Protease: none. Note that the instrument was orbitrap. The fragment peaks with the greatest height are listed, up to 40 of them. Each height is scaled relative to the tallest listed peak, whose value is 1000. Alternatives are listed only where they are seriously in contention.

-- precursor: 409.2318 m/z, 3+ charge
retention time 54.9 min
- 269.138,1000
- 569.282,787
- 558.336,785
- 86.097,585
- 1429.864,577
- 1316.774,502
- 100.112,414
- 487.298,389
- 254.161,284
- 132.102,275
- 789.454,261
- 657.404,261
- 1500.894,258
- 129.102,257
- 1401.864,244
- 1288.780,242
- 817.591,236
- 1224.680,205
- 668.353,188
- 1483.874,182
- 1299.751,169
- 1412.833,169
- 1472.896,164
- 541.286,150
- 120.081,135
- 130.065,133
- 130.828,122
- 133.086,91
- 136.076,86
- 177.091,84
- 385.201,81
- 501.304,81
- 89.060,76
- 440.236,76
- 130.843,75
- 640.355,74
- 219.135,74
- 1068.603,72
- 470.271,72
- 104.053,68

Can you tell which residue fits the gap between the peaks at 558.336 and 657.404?
The distance between the peaks is 99.068, which fits the residue mass of valine (V), 99.068.

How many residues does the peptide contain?
10 residues.

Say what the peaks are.
86.10 -> immonium L/I; 132.10 -> y1; 254.16 -> b2; 440.24 -> b3; 470.27 -> y4-NH3; 487.30 -> y4; 541.29 -> a4; 558.34 -> y5; 569.28 -> b4; 640.36 -> a5; 657.40 -> y6; 668.35 -> b5

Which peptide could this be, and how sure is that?
RPWEVAQRAL, confident, 99%